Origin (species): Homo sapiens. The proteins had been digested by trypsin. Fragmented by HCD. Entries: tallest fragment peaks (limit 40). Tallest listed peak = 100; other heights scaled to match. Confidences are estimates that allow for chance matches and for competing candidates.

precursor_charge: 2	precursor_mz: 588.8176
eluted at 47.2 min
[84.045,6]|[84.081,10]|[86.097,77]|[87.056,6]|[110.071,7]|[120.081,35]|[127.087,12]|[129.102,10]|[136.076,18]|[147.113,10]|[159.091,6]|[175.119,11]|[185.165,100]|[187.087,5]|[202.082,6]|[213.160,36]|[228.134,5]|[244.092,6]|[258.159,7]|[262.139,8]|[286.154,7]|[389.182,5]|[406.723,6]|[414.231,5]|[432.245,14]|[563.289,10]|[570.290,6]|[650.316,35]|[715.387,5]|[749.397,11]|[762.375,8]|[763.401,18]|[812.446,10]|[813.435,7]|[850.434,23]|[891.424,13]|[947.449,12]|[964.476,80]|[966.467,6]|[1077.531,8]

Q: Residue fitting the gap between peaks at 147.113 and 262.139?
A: That is a gap of 115.026, so it matches asparagine (N) with deamidation (residue mass 115.027).

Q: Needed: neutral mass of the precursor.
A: 1175.621 Da, found by subtracting 1.00728 from the m/z and multiplying the difference by 2.

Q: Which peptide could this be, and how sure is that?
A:
1. VINSLSMGIN[Deamidated]K [99%]

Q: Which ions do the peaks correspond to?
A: 84.08: immonium K-17 | 86.10: immonium L/I | 87.06: immonium N | 129.10: y1-18 | 147.11: y1 | 185.17: a2 | 202.08: internal NS | 213.16: b2 | 228.13: internal IN | 262.14: y2 | 389.18: internal LSMG | 414.23: b4 | 432.25: y4 | 563.29: y5 | 650.32: y6 | 763.40: y7 | 850.43: y8 | 947.45: y9-17 | 964.48: y9

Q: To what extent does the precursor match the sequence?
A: Since the calculated m/z is 588.8183, the error works out to -1.2 ppm.

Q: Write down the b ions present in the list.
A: b2 and b4.

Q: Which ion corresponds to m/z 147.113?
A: You are looking at y1 at m/z 147.113, which corresponds to the last residue (K), charge 1+.